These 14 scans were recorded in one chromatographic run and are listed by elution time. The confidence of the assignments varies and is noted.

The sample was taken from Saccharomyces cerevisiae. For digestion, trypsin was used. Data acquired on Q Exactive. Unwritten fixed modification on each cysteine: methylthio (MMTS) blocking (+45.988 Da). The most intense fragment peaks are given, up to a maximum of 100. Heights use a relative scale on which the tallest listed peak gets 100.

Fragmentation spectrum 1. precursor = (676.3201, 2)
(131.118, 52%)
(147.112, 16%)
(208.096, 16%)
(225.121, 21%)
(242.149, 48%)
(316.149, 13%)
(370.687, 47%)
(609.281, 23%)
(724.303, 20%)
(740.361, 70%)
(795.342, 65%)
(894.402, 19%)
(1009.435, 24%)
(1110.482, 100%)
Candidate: LQTDVAN(deam)SSSNSK, probability 95%
Matched intensity: 65%
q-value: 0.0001
Matched peaks: y1 (147.11), b2-NH3 (225.12), b2 (242.15), internal TDV (316.15), y6 (609.28), y7 (724.30), y8 (795.34), y9 (894.40), y10 (1009.44), y11 (1110.48)

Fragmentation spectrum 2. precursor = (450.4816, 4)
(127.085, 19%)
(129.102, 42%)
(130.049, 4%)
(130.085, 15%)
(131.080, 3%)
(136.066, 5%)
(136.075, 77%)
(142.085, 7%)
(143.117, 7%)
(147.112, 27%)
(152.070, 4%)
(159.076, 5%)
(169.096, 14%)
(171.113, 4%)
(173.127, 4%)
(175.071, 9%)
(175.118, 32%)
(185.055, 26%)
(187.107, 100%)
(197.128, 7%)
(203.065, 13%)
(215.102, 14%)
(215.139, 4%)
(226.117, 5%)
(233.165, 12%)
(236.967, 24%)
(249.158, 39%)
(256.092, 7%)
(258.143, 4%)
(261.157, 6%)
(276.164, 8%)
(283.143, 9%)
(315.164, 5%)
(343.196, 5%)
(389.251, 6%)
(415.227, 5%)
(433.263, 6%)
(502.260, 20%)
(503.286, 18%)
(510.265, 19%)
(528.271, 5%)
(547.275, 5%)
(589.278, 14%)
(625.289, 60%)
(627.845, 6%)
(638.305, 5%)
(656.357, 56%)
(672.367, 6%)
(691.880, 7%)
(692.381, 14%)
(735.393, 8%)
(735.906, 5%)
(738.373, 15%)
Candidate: DVDSAPRPSEK(gg)NLTR, probability 85% / other, probability 15%
Matched intensity: 29%
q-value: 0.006
Matched peaks: y1 (175.12), a2 (187.11), b2 (215.10), y2 (276.16), y3 (389.25), y4 (503.29), y10++ (656.36), y11++ (691.88), y12++ (735.39)

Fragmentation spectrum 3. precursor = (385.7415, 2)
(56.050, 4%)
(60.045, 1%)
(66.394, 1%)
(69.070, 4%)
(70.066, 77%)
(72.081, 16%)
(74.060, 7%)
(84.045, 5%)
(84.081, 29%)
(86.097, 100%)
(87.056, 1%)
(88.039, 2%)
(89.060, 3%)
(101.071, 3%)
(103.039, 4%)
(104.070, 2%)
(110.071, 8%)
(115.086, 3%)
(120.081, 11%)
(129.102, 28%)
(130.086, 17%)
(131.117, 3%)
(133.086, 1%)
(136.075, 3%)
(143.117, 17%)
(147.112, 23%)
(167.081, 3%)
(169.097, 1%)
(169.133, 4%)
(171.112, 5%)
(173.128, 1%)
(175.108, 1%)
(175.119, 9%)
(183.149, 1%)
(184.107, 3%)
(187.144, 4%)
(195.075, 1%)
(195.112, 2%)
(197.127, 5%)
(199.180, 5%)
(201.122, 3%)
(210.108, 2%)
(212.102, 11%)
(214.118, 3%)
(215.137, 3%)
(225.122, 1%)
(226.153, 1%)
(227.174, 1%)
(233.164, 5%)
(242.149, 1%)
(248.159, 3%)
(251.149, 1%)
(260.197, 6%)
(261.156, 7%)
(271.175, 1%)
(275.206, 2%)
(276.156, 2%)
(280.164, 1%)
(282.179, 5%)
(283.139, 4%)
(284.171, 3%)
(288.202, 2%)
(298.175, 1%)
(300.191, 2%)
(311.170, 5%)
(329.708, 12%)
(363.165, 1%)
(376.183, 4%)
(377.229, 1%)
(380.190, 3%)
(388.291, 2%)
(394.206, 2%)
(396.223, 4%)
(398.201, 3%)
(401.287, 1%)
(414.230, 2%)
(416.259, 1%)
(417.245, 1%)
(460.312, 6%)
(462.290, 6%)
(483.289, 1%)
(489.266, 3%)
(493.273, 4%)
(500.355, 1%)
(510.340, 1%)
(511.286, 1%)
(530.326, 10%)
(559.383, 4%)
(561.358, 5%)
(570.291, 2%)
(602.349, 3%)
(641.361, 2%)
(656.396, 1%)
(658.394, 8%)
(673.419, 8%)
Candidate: PNVSLIK, probability 99%
Matched intensity: 62%
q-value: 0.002
Matched peaks: immonium S (60.05), immonium P (70.07), immonium V (72.08), immonium K-NH3 (84.08), immonium L/I (86.10), immonium N (87.06), y1-H2O (129.10), y1-NH3 (130.09), y1 (147.11), internal SL-CO (173.13), a2 (184.11), b2-NH3 (195.08), internal LI-CO (199.18), internal SL (201.12), b2 (212.10), internal NV (214.12), internal LI (227.17), y2 (260.20), internal VSL-H2O (282.18), internal VSL (300.19), b3 (311.17), p-NH3++ (377.23), b4-H2O (380.19), b4 (398.20), internal NVSL (414.23), y4 (460.31), a5 (483.29), b5-H2O (493.27), b5 (511.29), y5 (559.38), y6-NH3 (656.40), y6 (673.42)

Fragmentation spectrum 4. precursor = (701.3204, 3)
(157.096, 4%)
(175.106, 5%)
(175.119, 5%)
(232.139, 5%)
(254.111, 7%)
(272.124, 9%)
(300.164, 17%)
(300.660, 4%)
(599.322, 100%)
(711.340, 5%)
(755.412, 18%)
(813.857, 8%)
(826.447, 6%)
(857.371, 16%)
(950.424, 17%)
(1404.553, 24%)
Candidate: TTSVSGPSGYSDDAGVPNVNR plus a sodium ion in place of a proton (+21.982 Da), site not determined, probability 40% / other, probability 60%
Matched peaks: internal GV (157.10), a2 (175.11), y1 (175.12), b3-H2O (272.12), y5++ (300.16), y5 (599.32), y7 (755.41), y16++ (813.86), y8 (826.45), y17++ (857.37), y19++ (950.42), b15 (1404.55)

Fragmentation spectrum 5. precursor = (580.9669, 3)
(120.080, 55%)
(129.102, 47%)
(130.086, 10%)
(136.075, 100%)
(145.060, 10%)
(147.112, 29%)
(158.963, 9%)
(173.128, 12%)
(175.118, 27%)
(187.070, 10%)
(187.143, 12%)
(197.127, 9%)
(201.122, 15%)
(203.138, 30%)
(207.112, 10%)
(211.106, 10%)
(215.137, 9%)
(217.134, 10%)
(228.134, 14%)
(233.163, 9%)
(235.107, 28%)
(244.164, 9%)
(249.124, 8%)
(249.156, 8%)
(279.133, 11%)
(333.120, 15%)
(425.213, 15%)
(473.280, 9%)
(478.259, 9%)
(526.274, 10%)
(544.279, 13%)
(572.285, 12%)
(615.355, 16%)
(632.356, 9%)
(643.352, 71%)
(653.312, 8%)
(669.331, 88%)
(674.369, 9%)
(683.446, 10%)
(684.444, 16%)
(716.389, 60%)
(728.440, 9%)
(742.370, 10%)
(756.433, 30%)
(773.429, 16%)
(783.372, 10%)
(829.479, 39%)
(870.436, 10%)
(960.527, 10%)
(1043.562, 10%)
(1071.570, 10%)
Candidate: RAQSTVLNSNPFYSR picked at isotope +1, probability 99%
Matched intensity: 51%
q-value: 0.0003
Matched peaks: immonium F (120.08), immonium Y (136.08), internal TV-CO (173.13), y1 (175.12), internal TV (201.12), internal LN (228.13), y3 (425.21), b5-H2O (526.27), b5 (544.28), y4 (572.29), a6 (615.36), b6 (643.35), y5 (669.33), a7 (728.44), b7 (756.43), y6 (783.37), p++ (870.44), a10 (1043.56), b10 (1071.57)

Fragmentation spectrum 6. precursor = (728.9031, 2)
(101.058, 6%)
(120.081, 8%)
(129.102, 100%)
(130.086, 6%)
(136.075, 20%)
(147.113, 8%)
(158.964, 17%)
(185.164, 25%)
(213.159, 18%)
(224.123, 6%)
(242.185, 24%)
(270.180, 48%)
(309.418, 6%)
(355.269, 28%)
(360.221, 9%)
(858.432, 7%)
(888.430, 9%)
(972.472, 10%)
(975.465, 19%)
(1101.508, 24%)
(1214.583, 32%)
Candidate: LKIENFYQSSVK picked at isotope +1, probability 90%
Matched intensity: 55%
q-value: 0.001
Matched peaks: immonium F (120.08), y1-H2O (129.10), y1-NH3 (130.09), immonium Y (136.08), y1 (147.11), b2 (242.19), b3 (355.27), y7 (858.43), y8 (972.47), y9 (1101.51)

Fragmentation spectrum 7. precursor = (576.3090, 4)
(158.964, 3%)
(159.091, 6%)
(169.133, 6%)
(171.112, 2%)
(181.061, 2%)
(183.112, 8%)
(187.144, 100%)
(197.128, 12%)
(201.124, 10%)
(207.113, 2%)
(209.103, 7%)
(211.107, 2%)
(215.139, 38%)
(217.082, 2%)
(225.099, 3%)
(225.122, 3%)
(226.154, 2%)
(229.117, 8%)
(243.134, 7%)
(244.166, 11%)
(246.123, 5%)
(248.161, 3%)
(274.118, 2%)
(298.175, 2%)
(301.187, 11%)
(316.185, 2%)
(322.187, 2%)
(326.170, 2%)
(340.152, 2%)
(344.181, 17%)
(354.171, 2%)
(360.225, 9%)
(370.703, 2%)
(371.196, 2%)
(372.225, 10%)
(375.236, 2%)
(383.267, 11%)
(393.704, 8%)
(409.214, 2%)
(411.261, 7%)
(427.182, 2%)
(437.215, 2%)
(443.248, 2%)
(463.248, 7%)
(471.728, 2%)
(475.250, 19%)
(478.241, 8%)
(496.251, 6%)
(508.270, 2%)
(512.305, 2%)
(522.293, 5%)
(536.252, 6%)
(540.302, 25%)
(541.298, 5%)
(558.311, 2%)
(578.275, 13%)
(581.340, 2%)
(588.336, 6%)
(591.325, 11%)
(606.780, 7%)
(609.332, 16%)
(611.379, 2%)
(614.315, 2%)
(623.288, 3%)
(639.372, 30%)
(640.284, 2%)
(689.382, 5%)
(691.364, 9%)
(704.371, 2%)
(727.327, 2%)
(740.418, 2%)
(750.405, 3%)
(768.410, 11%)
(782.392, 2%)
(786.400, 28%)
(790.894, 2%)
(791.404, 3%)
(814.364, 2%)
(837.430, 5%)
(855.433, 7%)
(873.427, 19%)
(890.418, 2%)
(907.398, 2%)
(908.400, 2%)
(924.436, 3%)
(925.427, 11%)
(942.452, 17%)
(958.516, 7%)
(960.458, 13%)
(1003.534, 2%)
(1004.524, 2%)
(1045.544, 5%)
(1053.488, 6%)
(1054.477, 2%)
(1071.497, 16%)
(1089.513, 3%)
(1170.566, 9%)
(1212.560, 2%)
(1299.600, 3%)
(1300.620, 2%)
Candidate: HALSSLLGGANVHSPAVLN(deam)NTTK, probability 85% / other, probability 15%
Matched intensity: 14%
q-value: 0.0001
Matched peaks: b2 (209.10), y2 (248.16), b3 (322.19), b4 (409.21), y4 (463.25), b5-H2O (478.24), b5 (496.25), y5 (578.28), a6 (581.34), b6-H2O (591.33), b6 (609.33), y6 (691.36), y16-NH3++ (782.39), y16++ (790.89), y9 (958.52), b11-H2O (1003.53), b11-NH3 (1004.52), y10 (1045.54)

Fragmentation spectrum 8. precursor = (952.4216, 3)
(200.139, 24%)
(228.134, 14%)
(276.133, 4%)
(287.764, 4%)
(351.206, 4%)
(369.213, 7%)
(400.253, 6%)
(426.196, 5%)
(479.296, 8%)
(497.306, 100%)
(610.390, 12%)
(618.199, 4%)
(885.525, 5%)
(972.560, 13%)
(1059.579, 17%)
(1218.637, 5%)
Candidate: NISEN(deam)GNDPYSDDTDSASSFQLPPGVK, probability 70% / NISENGN(deam)DPYSDDTDSASSFQLPPGVK, probability 20% / other, probability 10%
Matched peaks (best match): a2 (200.14), b2 (228.13), internal FQ (276.13), y4 (400.25), b4-H2O (426.20), y5 (497.31), y6 (610.39), y8 (885.53), y10 (1059.58)

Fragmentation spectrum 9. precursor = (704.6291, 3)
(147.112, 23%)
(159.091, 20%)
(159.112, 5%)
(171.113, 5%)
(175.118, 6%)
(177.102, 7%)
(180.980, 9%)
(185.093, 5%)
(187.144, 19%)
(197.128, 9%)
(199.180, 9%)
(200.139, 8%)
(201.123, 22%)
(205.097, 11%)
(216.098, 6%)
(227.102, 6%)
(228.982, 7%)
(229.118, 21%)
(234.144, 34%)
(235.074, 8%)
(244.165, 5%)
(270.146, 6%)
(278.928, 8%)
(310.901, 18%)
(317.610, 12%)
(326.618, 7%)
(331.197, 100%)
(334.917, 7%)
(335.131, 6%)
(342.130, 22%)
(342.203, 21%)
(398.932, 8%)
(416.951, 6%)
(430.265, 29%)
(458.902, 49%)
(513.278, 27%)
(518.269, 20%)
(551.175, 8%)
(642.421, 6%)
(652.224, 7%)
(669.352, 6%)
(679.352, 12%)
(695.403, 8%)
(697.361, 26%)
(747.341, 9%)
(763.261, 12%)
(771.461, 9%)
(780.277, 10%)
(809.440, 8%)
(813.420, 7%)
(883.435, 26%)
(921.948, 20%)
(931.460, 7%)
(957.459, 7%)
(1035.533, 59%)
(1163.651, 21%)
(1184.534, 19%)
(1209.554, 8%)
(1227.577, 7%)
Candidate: SM(ox)SDNTQFCPEDLTFVSK picked at isotope +1, probability 98%
Matched intensity: 26%
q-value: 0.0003
Matched peaks: y1 (147.11), y2 (234.14), b2 (235.07), internal PED (342.13), y9++ (518.27), b5 (551.18), b6 (652.22), b7-NH3 (763.26), b7 (780.28), y7 (809.44), y9 (1035.53), y10 (1184.53)

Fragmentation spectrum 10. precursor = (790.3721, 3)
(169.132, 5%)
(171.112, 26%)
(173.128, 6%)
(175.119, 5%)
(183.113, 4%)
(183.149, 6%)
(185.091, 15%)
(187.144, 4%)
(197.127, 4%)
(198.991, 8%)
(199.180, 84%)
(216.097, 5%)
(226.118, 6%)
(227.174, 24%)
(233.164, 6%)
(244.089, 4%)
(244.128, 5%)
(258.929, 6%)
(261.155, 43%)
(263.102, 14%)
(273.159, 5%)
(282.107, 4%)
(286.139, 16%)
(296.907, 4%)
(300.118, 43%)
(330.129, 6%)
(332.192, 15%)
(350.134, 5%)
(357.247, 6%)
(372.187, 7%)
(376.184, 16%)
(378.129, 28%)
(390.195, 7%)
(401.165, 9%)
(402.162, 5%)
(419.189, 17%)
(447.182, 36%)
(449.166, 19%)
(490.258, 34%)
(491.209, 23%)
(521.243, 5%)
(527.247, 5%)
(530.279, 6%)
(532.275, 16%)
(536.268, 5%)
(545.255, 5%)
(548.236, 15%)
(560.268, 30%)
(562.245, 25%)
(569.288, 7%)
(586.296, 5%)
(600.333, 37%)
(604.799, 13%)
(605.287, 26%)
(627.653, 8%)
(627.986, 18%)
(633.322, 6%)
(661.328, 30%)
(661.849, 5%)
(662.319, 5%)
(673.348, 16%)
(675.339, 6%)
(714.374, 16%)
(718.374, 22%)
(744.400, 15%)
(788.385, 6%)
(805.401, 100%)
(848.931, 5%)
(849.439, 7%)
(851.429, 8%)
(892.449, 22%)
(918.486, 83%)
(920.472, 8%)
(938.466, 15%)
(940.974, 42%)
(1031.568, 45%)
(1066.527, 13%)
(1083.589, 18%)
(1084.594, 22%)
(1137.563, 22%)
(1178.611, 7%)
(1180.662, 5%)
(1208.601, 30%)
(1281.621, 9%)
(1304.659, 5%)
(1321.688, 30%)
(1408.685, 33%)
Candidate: unknown

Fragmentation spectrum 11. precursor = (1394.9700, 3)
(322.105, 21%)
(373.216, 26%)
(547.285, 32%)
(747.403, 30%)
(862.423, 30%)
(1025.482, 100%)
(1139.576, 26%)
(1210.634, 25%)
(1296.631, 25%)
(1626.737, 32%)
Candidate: SSM(ox)FISPTEILQSDANNSNTWSQSNESAIYDSLSSTPR picked at isotope +2, probability 50% / other, probability 50%
Matched peaks: b3 (322.11), y3 (373.22), y5 (547.29), y7 (747.40), y8 (862.42), y9 (1025.48), y12 (1296.63), y15 (1626.74)

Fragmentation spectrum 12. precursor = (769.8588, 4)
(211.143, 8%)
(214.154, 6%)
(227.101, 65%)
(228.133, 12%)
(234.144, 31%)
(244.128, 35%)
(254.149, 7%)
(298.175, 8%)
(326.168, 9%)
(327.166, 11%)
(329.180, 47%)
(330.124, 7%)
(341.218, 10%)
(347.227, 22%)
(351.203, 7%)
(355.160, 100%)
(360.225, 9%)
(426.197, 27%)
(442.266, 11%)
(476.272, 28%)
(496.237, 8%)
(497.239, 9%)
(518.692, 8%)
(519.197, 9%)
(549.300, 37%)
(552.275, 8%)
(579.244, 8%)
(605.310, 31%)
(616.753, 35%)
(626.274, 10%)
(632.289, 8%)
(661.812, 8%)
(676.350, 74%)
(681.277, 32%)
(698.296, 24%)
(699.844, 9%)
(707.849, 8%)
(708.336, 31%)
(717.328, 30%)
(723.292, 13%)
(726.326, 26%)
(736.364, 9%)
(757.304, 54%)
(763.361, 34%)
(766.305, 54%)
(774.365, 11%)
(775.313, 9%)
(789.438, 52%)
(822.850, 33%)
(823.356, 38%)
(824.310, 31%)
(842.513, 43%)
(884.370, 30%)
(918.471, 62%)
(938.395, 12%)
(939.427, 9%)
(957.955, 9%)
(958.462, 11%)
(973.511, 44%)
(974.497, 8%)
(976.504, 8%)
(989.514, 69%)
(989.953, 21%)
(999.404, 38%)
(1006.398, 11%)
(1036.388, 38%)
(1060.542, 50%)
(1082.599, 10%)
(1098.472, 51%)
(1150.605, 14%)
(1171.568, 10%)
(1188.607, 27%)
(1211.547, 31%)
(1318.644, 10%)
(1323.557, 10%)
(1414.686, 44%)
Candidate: RFSS(ph)EHPDPVETSIPEQAAEIAEELSK, probability 60% / RFS(ph)SEHPDPVETSIPEQAAEIAEELSK, probability 35%
Too few site-determining ions to place the modification firmly.
Matched peaks (best match): internal IP (211.14), internal PE (227.10), y2 (234.14), internal SIP (298.18), internal PVE (326.17), y3 (347.23), internal PEQ (355.16), internal PEQA (426.20), y4 (476.27), b8++ (518.69), b8++ iso1 (519.20), y5 (605.31), b10++ (616.75), internal PEQAAE (626.27), b11-H3PO4++ (632.29), y6 (676.35), b11++ (681.28), y13++ (707.85), b12-NH3++ (723.29), b6-H3PO4 (726.33), b13-H2O++ (766.31), b13++ (775.31), y7 (789.44), b14-H2O++ (822.85), b14-NH3++ (823.36), b6 (824.31), y8 (918.47), b8-H3PO4 (938.40), y9 (989.51), b8 (1036.39), y10 (1060.54), y11-NH3 (1171.57), y11 (1188.61), y13 (1414.69)

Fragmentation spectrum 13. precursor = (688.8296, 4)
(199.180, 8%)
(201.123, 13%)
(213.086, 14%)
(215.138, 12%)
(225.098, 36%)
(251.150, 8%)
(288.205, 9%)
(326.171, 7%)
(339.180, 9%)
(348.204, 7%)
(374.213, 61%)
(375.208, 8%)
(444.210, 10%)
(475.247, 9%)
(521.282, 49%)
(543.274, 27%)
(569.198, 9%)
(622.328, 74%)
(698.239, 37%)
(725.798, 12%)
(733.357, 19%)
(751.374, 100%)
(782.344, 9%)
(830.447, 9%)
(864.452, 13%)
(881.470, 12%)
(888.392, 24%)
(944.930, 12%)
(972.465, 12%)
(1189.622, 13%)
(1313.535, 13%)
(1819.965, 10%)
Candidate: SHDN(deam)NEFGSNPLHLPDILETFAQR, probability 50% / SHDNN(deam)EFGSNPLHLPDILETFAQR, probability 45%
Too few site-determining ions to place the modification firmly.
Matched peaks (best match): internal PD (213.09), b2 (225.10), internal LH (251.15), internal LPD (326.17), internal PLH (348.20), y3 (374.21), y4 (521.28), b5 (569.20), y5 (622.33), b6 (698.24), b13++ (725.80), y6-H2O (733.36), y6 (751.37), b14++ (782.34), y7 (864.45), b16++ (888.39), b17++ (944.93), y10 (1189.62), b12 (1313.54)

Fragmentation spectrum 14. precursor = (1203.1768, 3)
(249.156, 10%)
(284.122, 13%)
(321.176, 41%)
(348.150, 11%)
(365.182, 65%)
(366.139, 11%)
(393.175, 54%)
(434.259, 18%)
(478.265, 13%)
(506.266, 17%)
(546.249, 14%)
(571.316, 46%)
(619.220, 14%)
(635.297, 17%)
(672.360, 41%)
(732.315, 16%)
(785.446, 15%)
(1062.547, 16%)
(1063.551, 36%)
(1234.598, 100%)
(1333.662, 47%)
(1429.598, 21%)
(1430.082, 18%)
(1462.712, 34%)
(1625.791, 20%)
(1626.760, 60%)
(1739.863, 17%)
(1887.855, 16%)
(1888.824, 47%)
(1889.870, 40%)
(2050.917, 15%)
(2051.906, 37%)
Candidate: ATGYIENPDATSDCAYCIYEVGDNYLTHISSK picked at isotope +2, probability 60% / ATGYIEN(deam)PDATSDCAYCIYEVGDNYLTHISSK picked at isotope +1, probability 30%
Either deamidation, or the instrument picked a heavier isotope.
Matched peaks (best match): internal PDA (284.12), y3 (321.18), a4 (365.18), b4 (393.18), y4 (434.26), a5 (478.27), b5 (506.27), y5 (571.32), b6 (635.30), y6 (672.36), b7-NH3 (732.32), y7 (785.45), y9 (1062.55), y9 iso1 (1063.55), y11 (1234.60), y12 (1333.66), y13 (1462.71), y14 (1625.79), y16 (1887.86), y17 (2050.92), y17 iso1 (2051.91)